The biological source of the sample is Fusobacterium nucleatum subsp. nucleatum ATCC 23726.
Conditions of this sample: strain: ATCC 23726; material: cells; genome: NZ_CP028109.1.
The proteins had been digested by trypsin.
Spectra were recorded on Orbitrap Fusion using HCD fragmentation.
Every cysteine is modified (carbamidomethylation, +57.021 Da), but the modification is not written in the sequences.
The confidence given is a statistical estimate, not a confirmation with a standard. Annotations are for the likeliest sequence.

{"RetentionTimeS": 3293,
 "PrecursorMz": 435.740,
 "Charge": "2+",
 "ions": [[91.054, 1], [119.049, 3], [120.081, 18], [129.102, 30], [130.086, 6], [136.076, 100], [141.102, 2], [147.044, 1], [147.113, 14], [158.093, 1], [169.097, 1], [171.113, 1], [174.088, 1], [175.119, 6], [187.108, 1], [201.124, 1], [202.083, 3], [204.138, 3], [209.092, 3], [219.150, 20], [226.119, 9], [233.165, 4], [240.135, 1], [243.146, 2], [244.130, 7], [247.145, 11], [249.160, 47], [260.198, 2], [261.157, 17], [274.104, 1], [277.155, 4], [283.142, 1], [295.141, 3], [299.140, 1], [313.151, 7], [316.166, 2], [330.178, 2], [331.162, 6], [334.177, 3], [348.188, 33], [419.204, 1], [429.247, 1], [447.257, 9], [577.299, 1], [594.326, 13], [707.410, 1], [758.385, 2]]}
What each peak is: y1 at 147.113 | y2 at 261.157 | y3 at 348.188 | y4 at 447.257 | y5 at 594.326 | y6 at 707.410 | b2 at 277.155 | y1-H2O at 129.102 | y1-NH3 at 130.086 | y2-H2O at 243.146 | y2-NH3 at 244.130 | y3-H2O at 330.178 | y3-NH3 at 331.162 | y4-H2O at 429.247 | y5-NH3 at 577.299 | a2 at 249.160 | int VS-H2O at 169.097 | int SN-CO at 174.088 | int VS at 187.108 | int SN at 202.083 | int FV-CO at 219.150 | int FV at 247.145 | int FVS-H2O at 316.166 | int FVS at 334.177 | F immonium at 120.081 | Y immonium at 136.076
Proposed sequence: YIFVSNK, 50% or YLFVSNK, 50%
These differ only by I and L, which have the same mass.
Neutral mass: 869.465 Da